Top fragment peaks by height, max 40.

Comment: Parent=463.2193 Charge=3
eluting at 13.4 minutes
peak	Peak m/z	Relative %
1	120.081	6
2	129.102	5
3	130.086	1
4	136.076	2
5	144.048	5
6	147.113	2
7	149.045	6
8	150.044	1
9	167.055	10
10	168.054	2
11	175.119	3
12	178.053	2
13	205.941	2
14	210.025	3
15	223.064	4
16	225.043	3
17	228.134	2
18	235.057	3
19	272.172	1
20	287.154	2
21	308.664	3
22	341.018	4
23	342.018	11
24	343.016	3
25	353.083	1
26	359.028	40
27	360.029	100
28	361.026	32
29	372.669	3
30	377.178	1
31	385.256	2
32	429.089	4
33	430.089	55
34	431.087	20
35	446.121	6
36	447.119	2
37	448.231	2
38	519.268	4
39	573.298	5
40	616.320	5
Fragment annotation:
175.12: y1
448.23: y3
519.27: y4
616.32: y5
308.66: y5++
120.08: imm F
Shortlist: {"HDKEDFPASWR": "90%"}
PTMs: none
Calculated monoisotopic mass: 1386.6317 Da
Explained intensity: 6%
Protein match: Bis(5'-adenosyl)-triphosphatase (FHIT, P49789)
Position in protein: 120-130
Taxon: Homo sapiens
Measured neutral mass: 1386.636 Da
Residues whose order the peaks leave open: H1-F6, S9-W10

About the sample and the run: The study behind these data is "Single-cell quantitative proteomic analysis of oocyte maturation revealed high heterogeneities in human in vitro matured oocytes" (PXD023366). Derived from Homo sapiens. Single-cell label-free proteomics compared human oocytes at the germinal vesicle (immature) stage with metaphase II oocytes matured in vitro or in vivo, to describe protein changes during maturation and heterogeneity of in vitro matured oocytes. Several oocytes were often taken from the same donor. Conditions of this sample: material: oocyte (single cell); time: germinal vesicle stage; treatment: none (immature). Enzyme: trypsin. Instrument used: Q Exactive HF. Fragmentation used: HCD.